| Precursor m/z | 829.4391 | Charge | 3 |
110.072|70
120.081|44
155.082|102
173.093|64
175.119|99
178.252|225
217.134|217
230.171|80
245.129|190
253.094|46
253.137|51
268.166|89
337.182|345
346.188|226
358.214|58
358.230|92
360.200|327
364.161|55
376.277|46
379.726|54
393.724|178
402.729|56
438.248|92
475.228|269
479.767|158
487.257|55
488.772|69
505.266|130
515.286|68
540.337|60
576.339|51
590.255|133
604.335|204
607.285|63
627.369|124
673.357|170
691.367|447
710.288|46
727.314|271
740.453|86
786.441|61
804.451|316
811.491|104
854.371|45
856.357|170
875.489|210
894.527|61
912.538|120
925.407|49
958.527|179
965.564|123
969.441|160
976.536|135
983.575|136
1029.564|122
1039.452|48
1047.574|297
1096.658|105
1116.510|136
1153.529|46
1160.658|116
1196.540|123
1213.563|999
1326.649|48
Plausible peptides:
1) (tmt)-QM(ox)VSIATALIPFLEHDDANR: 0.99
Modified residues: a TMT 6/10/11-plex tag on the N-terminus and oxidation on M2
Calculated mass: 2485.2838 Da
Cleavages seen: 18 of 19
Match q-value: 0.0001
Protein: DNA-directed RNA polymerase subunit beta (rpoB, B8G1V8)
Location: 527-546
Ions assigned:
- y10, 1213.563
- b4, 691.367
- y3, 360.200
- b5, 804.451
- b8, 1047.574
- y6, 727.314
- y4, 475.228
- internal PF-CO, 217.134
- b6, 875.489
- b3, 604.335
- internal PF, 245.129
- b7-H2O, 958.527
- b4-H2O, 673.357
- y7, 856.357
- y8, 969.441
- y9, 1116.510
- b8-CH4SO, 983.575
- b7, 976.536
- y5, 590.255
- b2, 505.266
- b4-CH4SO, 627.369
- y10-NH3, 1196.540
- b8-H2O, 1029.564
- b7-CH4SO, 912.538
- b9, 1160.658
- b9-CH4SO, 1096.658
- b6-CH4SO, 811.491
- internal AT-H2O, 155.082
- y1, 175.119
- b1, 358.230
- b5-CH4SO, 740.453
- whole tag, 230.171
- H immonium, 110.072
- internal AT, 173.093
- y10++, 607.285
- b5-H2O, 786.441
- b3-CH4SO, 540.337
- internal IPF, 358.214
- y6++, 364.161
- b2-H2O, 487.257
- a3, 576.339
- y11, 1326.649
- y6-NH3, 710.288
- internal HD, 253.094
- F immonium, 120.081

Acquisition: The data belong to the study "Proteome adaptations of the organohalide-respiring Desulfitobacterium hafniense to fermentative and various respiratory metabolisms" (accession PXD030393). The sample comes from Desulfitobacterium hafniense DCB-2. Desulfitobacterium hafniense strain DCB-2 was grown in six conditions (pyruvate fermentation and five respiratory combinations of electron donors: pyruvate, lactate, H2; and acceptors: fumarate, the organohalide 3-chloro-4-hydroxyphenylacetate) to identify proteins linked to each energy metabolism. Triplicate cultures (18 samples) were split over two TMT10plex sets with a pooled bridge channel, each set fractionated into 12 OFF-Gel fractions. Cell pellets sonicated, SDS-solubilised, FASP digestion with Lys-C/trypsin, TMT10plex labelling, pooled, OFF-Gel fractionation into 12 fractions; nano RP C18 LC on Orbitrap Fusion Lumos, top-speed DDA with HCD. Sample conditions: strain: DCB-2; material: cells; extract: OFF-Gel peptide fraction; fraction: 01. Digested with trypsin. Instrument used: Orbitrap Fusion Lumos. Fragmentation used: HCD.